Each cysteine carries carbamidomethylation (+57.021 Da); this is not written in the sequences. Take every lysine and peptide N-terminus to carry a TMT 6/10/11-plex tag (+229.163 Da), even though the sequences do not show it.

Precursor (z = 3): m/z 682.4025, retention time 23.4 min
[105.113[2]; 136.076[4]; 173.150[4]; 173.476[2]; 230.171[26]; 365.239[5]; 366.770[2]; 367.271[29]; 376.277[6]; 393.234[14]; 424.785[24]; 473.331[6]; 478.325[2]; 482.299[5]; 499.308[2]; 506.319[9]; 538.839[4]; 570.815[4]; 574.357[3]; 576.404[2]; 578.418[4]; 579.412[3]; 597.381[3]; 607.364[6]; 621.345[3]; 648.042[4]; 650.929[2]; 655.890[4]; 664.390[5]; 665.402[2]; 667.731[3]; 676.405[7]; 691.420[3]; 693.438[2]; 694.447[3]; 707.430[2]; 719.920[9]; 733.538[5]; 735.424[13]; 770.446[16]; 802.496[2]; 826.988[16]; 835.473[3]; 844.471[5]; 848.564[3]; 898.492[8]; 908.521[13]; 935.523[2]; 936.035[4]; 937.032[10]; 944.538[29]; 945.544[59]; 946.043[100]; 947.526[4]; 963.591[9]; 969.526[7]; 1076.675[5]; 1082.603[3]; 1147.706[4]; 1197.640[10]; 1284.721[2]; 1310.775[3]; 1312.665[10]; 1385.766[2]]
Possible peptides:
* YLTGAYAIDDKK [almost certain]
Molecular formula: C86[13C]12H156N17[15N]3O26 | Precursor error: +2.1 ppm | Intensity explained: 49% | Cleavages seen: 11 of 11 | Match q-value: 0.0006 | Observed mass: 2044.186 Da
Fragment ions:
[105.113[2] (unknown); 136.076[4] (imm(Y)); 173.150[4] (unknown); 173.476[2] (unknown); 230.171[26] (whole tag); 365.239[5] (a1); 366.770[2] (unknown); 367.271[29] (y2++); 376.277[6] (y1); 393.234[14] (b1); 424.785[24] (y3++); 473.331[6] (unknown); 478.325[2] (a2); 482.299[5] (y4++); 499.308[2] (unknown); 506.319[9] (b2); 538.839[4] (y5++); 570.815[4] (unknown); 574.357[3] (y6++); 576.404[2] (unknown); 578.418[4] (unknown); 579.412[3] (unknown); 597.381[3] (unknown); 607.364[6] (b3); 621.345[3] (unknown); 648.042[4] (unknown); 650.929[2] (unknown); 655.890[4] (y7++); 664.390[5] (b4); 665.402[2] (unknown); 667.731[3] (unknown); 676.405[7] (prec-H2O+++); 691.420[3] (unknown); 693.438[2] (unknown); 694.447[3] (unknown); 707.430[2] (a5); 719.920[9] (y9++); 733.538[5] (y2); 735.424[13] (b5); 770.446[16] (y10++); 802.496[2] (unknown); 826.988[16] (y11++); 835.473[3] (b11++); 844.471[5] (unknown); 848.564[3] (y3); 898.492[8] (b6); 908.521[13] (unknown); 935.523[2] (unknown); 936.035[4] (unknown); 937.032[10] (unknown); 944.538[29] (unknown); 945.544[59] (unknown); 946.043[100] (unknown); 947.526[4] (unknown); 963.591[9] (y4); 969.526[7] (b7); 1076.675[5] (y5); 1082.603[3] (b8); 1147.706[4] (y6); 1197.640[10] (b9); 1284.721[2] (unknown); 1310.775[3] (y7); 1312.665[10] (b10); 1385.766[2] (unknown)]

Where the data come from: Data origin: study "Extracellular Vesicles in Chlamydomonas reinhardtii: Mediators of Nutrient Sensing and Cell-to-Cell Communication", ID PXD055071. The biological source of the sample is Chlamydomonas reinhardtii. The sample: material: extracellular vesicles from culture medium. The protease here was trypsin. Instrument: Orbitrap Fusion, HCD.